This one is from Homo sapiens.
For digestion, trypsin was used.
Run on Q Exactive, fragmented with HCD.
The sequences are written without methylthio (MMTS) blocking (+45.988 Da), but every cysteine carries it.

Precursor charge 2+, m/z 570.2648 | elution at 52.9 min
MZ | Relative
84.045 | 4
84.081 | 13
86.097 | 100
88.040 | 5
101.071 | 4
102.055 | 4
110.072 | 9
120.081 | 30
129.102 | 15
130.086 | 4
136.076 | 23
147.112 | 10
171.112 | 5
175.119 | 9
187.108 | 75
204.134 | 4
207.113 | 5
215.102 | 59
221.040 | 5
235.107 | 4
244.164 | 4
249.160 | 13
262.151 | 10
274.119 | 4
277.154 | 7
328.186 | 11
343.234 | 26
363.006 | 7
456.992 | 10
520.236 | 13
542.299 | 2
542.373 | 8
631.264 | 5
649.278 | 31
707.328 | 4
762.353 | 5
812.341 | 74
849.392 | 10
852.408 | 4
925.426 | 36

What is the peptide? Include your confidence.
DVIYEEESR
Confidence: confident, 99%

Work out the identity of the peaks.
ion	m/z
imm(E-H2O)	84.045
imm(L/I)	86.097
a1	88.040
imm(E)	102.055
imm(Y)	136.076
y1	175.119
a2	187.108
b2	215.102
int(IY-CO)	249.160
y2	262.151
int(IY)	277.154
b3	328.186
y4	520.236
y5-H2O	631.264
y5	649.278
y6	812.341
y7	925.426